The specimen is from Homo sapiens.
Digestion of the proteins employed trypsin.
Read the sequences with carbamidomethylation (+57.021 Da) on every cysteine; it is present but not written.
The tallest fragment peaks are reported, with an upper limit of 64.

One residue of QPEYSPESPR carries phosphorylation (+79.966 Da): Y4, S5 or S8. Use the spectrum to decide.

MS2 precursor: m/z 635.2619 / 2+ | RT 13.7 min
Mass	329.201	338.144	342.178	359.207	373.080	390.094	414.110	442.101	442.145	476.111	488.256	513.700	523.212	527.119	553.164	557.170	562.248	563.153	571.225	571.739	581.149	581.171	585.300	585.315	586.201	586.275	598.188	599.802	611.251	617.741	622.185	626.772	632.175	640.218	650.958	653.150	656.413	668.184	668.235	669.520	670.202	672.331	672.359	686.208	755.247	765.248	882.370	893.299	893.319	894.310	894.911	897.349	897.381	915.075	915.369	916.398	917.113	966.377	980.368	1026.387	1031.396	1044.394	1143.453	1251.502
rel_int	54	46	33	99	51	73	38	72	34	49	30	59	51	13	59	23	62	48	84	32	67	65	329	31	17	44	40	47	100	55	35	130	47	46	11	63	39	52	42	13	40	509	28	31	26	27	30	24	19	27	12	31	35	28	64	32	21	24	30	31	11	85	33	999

Take b4+ at 598.188 and y6+ at 672.331: this evidence fits Y4 and not S5. On the basis of y3+ at 359.207, y5+ at 585.300 and y6+ at 672.331, the site that fits is Y4, not S8. The site is Y4, that is, QPEY(+79.97)SPESPR.

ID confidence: 99%
Labelled peaks: 359.207 (y3+) | 488.256 (y4+) | 585.300 (y5+) | 672.331 (y6+) | 915.369 (y7+) | 1044.394 (y8+) | 571.225 (y9++) | 598.188 (b4+) | 342.178 (y3-NH3+) | 897.349 (y7-H2O+) | 1026.387 (y8-H2O+) | 513.700 (y8-H2O++) | 581.171 (b4-NH3+) | 668.184 (b5-NH3+) | 765.248 (b6-NH3+) | 893.299 (b7-H2O+) | 586.275 (precursor-H3PO4++)